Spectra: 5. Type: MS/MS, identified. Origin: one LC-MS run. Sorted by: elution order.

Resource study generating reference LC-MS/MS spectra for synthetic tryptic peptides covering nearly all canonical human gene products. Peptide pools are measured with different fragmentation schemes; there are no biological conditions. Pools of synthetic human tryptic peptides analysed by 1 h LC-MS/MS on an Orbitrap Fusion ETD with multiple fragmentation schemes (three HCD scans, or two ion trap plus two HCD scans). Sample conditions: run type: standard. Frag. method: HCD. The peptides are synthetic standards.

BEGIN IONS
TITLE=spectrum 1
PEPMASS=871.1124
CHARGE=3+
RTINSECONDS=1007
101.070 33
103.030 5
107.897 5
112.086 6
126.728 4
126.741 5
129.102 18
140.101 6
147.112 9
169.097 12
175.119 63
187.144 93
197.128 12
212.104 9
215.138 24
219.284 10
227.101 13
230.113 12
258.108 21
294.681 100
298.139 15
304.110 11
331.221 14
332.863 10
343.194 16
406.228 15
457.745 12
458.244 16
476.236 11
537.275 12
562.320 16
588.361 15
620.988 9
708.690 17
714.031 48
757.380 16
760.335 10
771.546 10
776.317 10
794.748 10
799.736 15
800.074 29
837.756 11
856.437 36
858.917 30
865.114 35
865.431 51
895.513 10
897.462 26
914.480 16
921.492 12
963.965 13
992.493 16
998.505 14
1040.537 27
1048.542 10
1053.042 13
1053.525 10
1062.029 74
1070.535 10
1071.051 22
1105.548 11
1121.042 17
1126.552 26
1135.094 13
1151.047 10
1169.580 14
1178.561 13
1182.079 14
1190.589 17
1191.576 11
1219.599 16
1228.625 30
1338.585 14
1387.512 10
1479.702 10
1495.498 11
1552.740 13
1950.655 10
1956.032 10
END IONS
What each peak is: 101.070 imm. Q, 112.086 imm. R-17, 175.119 y1, 187.144 a2, 197.128 b2-18, 212.104 PN internal, 215.138 b2, 227.101 EP internal, 230.113 QT internal, 258.108 QE internal, 294.681 y4(2+), 331.221 y2, 343.194 b3, 457.745 y7(2+), 588.361 y4, 799.736 y22(3+), 800.074 y22(3+) M+1, 858.917 y16(2+), 865.114 prec-18(3+), 865.431 prec-17(3+), 895.513 b8, 897.462 y7-17, 914.480 y7, 963.965 y18-17(2+), 998.505 y8-17, 1062.029 y20-17(2+), 1070.535 y20(2+), 1126.552 y9-17, 1190.589 y22-17(2+)
Sequence: TLQEPVARPSGASSSQTPNDKERR
Conf.: very likely, 90%

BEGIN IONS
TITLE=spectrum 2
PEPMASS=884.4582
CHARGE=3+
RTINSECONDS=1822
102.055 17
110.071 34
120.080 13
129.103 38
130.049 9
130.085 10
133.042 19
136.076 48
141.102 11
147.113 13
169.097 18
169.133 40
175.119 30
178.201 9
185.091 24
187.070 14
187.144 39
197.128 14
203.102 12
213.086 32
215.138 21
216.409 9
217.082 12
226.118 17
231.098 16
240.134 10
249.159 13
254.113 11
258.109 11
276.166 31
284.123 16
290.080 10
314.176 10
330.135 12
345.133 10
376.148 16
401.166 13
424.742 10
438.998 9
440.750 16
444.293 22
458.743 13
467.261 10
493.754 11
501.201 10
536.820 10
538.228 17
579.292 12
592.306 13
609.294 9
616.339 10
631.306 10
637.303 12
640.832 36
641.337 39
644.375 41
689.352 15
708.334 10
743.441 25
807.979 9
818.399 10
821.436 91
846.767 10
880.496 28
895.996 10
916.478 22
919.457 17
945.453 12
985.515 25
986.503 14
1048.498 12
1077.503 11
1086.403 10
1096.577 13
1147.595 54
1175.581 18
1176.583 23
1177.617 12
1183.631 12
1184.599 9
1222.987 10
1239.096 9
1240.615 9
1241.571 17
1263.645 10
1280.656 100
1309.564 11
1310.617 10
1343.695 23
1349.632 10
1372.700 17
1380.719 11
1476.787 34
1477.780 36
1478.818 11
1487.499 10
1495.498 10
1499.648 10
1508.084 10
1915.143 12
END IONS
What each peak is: 102.055 imm. E, 110.071 imm. H, 133.042 imm. C(cam), 175.119 y1, 314.176 y3-17, 401.166 PSSE internal, 440.750 y8(2+), 444.293 y4, 458.743 b8(2+), 538.228 PSSEH internal, 579.292 b10-18(2+), 592.306 y11(2+), 640.832 y12(2+), 641.337 y12(2+) M+1, 644.375 y6, 743.441 y7, 880.496 y8, 916.478 b8, 1096.577 y10, 1175.581 b10, 1176.583 b10 M+1, 1263.645 y12-17, 1280.656 y12, 1476.787 y14, 1477.780 y14 M+1
Sequence: RKSVNTTEC(+57.02)VPVPSSEHVAEIVGR
Conf.: very likely, 90%

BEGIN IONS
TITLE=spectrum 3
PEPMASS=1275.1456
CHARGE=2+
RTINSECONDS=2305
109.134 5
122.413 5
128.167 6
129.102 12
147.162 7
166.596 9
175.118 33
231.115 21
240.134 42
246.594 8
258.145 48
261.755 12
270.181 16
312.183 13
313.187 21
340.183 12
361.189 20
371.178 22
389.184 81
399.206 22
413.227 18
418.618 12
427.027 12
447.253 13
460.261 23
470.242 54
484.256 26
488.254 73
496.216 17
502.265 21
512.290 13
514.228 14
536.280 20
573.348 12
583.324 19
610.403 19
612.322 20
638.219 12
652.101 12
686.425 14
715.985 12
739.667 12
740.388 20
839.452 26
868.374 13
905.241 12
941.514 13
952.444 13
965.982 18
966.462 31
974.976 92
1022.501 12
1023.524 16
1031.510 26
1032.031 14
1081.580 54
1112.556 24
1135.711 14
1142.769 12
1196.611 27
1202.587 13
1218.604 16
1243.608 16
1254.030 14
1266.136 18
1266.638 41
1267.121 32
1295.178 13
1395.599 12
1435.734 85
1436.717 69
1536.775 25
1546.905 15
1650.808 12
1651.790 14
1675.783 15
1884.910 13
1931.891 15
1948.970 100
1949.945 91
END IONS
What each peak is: 175.118 y1, 231.115 VM internal, 240.134 b3-18, 258.145 b3, 312.183 y2, 361.189 a4, 371.178 b4-18, 389.184 b4, 413.227 y3, 460.261 a5, 470.242 b5-18, 484.256 y4, 488.254 b5, 514.228 PNSNT internal, 583.324 b6-18, 612.322 y5, 740.388 y6, 839.452 y7, 965.982 y18-18(2+), 966.462 y18-17(2+), 974.976 y18(2+), 1022.501 y19-18(2+), 1031.510 y19(2+), 1081.580 y9, 1196.611 y10, 1266.136 prec-18(2+), 1266.638 prec-17(2+), 1435.734 y13, 1536.775 y14, 1650.808 y15, 1931.891 y18-17, 1948.970 y18
Sequence: ASVMVLPNSNTPAADLEVQQATHR
Conf.: near certain, 99%

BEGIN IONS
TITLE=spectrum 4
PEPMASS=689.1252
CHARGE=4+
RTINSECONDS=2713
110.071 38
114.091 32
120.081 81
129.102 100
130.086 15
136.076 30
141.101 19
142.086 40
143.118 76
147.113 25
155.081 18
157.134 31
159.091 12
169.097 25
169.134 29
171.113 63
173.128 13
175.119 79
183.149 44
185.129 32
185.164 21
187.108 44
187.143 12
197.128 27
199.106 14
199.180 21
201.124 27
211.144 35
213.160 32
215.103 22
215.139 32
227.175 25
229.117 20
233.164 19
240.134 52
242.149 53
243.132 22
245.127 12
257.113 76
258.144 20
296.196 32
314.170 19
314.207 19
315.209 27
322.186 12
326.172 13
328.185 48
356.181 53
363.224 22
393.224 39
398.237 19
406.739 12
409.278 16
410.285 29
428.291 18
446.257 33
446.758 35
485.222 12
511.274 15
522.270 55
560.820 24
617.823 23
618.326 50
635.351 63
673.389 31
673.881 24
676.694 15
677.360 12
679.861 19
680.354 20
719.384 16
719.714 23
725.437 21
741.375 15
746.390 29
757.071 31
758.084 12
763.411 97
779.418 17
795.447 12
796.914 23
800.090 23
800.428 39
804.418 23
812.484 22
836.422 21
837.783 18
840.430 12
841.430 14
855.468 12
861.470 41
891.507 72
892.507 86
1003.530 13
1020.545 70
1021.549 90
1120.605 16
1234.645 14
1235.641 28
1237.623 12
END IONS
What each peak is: 120.081 imm. F, 175.119 y1, 296.196 ITV-18 internal, 314.170 VVD internal, 314.207 ITV internal, 322.186 y2, 393.224 y3, 446.257 y7(2+), 446.758 y7(2+) M+1, 522.270 y4, 617.823 y10(2+), 618.326 y5-17, 635.351 y5, 746.390 y6-17, 763.411 y6, 891.507 y7, 1003.530 y8-17, 1020.545 y8, 1021.549 y8 M+1, 1234.645 y10
Sequence: IKPKPQQGDDITVVDVEKQIEAFR
Conf.: very likely, 90%

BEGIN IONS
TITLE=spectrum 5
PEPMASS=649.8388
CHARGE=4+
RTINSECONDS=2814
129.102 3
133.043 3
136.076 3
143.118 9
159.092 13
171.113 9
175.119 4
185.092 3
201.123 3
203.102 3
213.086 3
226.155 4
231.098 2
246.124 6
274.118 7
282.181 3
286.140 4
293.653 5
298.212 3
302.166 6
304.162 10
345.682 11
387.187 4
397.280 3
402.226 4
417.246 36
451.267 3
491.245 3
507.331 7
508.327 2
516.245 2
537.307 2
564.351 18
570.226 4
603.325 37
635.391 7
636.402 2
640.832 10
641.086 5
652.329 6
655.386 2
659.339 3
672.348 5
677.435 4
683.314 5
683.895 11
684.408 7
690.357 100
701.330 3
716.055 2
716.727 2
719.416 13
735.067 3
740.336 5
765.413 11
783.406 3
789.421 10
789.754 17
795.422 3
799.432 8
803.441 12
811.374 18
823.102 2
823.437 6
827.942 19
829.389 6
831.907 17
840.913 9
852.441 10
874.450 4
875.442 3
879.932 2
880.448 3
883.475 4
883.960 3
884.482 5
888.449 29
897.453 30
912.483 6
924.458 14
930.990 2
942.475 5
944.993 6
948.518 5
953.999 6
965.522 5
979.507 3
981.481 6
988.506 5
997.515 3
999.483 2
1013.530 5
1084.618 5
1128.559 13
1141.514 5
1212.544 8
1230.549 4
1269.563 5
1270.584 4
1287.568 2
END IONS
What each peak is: 133.043 imm. C(cam), 136.076 imm. Y, 143.118 LG-28 internal, 159.092 imm. W, 171.113 LG internal, 175.119 y1, 201.123 IS internal, 203.102 a2, 213.086 b2-18, 226.155 PK internal, 231.098 b2, 246.124 SW-28 internal, 274.118 SW internal, 282.181 PAL internal, 293.653 y4-17(2+), 298.212 ALI internal, 302.166 y4(2+), 304.162 y2, 345.682 y5(2+), 402.226 y6(2+), 417.246 y3, 491.245 b10-18(2+), 507.331 PKPAL internal, 516.245 SWLE internal, 570.226 b5-18, 603.325 y4, 655.386 y11(2+), 672.348 y5-18, 683.314 b6-18, 683.895 y12(2+), 690.357 y5, 701.330 b6, 716.055 y20(3+), 719.416 y13(2+), 735.067 y21(3+), 740.336 b7-18, 789.421 y22(3+), 789.754 y22(3+) M+1, 799.432 y14(2+), 803.441 y6, 811.374 b8-18, 823.102 y23(3+), 823.437 y23(3+) M+1, 827.942 y15(2+), 829.389 b8, 831.907 b17-18(2+), 840.913 b17(2+), 884.482 y16(2+), 888.449 b18-18(2+), 897.453 b18(2+), 924.458 b9-18, 942.475 b9, 944.993 b19-18(2+), 948.518 y18(2+), 953.999 b19(2+), 981.481 b10-18, 988.506 b20-18(2+), 997.515 b20(2+), 999.483 b10, 1084.618 y9, 1141.514 b11-18, 1212.544 b12-18, 1230.549 b12, 1269.563 b13-18, 1287.568 b13
Sequence: ETYGHLGALGC(+57.02)AGPKPALISWLER
Conf.: near certain, 99%